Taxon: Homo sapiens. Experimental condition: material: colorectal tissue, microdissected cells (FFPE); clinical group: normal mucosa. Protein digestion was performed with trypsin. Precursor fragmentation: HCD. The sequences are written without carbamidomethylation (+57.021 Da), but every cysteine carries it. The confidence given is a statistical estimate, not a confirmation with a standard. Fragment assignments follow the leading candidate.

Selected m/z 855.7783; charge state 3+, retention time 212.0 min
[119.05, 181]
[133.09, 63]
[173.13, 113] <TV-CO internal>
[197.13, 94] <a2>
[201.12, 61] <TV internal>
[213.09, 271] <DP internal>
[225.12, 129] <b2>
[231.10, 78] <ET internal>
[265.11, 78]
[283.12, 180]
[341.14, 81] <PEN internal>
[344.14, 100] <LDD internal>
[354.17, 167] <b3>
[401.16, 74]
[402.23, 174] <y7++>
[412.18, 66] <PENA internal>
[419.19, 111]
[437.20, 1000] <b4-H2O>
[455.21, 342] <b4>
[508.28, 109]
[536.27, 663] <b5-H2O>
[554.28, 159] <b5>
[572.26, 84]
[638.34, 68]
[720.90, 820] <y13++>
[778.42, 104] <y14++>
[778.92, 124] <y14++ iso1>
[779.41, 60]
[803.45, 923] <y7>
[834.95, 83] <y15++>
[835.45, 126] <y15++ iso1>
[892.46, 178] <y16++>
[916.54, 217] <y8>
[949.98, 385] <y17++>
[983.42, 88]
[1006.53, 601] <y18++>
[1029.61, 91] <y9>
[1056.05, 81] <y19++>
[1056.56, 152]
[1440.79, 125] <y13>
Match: (pyro)-QLETVLDDLDPENALLPAGFRQK (99%)
Chemical formula: C114H181N29O38
Share of listed intensity explained: 86%
Bonds covered: 12 of 22
Source protein: Tropomodulin-3 (TMOD3, Q9NYL9)
Species: Homo sapiens
Neutral mass: 2564.313 Da